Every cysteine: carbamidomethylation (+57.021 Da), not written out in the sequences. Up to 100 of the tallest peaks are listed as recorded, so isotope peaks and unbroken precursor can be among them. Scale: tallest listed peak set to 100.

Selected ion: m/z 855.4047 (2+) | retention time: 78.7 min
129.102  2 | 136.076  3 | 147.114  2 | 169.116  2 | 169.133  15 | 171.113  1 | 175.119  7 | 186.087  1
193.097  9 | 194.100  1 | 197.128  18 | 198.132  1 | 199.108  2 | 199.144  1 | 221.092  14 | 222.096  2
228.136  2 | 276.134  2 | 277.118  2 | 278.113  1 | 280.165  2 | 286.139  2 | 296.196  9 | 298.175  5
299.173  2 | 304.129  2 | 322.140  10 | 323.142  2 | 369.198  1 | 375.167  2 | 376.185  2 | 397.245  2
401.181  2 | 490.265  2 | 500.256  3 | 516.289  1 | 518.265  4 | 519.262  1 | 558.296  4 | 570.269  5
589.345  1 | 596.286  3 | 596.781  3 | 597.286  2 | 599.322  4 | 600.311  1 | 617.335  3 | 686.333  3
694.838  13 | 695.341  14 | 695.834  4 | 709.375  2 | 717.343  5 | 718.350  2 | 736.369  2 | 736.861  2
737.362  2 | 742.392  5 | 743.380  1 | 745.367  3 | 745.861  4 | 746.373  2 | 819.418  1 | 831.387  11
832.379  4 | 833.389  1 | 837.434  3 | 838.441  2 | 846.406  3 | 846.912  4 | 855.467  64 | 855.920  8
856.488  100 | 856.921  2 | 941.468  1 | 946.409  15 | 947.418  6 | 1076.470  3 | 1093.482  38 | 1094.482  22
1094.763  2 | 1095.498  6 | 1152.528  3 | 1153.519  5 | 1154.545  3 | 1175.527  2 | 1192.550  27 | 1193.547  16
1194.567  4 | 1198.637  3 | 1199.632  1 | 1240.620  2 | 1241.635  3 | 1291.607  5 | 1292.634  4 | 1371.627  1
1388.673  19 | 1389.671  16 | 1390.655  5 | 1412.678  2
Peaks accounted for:
175.119  y1 +R
369.198  y3 +GH
570.269  y5 +SN
717.343  y6 +F
831.387  y7 +N
946.409  y8 +D
1093.482  y9 +F
1192.550  y10 +V
596.781  y10(2+)
1291.607  y11 +V
1388.673  y12 +P
694.838  y12(2+)
745.367  y13(2+) +T
221.092  b2 +GY
322.140  b3 +T
518.265  b5 +PV
617.335  b6 +V
1076.470  y9-NH3
1175.527  y10-NH3
1371.627  y12-NH3
686.333  y12-NH3(2+)
736.369  y13-H2O(2+)
736.861  y13-NH3(2+)
304.129  b3-H2O
401.181  b4-H2O
500.256  b5-H2O
599.322  b6-H2O
193.097  a2
490.265  a5
846.406  p-H2O(2+)
169.133  int. PV-CO
171.113  int. TP-CO
197.128  int. PV
199.108  int. TP
199.144  int. VV
280.165  int. TPV-H2O
296.196  int. PVV
298.175  int. TPV
397.245  int. TPVV
558.296  int. PVVFD
136.076  imm Y
194.100  a2 iso1
198.132  int. PV iso1
222.096  b2 iso1
323.142  b3 iso1
597.286  y10(2+) iso1
695.341  y12(2+) iso1
718.350  y6 iso1
737.362  y13-NH3(2+) iso1
846.912  p-H2O(2+) iso1
947.418  y8 iso1
1094.482  y9 iso1
1193.547  y10 iso1
1389.671  y12 iso1
Possible sequences:
1. GYTPVVFDNFSNGHR (prob. 99%)
Modifications: none; Formula: C77H108N22O23; Monoisotopic mass: 1708.7958 Da; Share of listed intensity explained: 57%; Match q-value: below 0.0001; Measured neutral mass: 1708.795 Da

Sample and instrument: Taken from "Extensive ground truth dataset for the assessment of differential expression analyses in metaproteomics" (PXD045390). Proteolysis: trypsin. The spectra come from Orbitrap Exploris 480, and fragmentation was by HCD.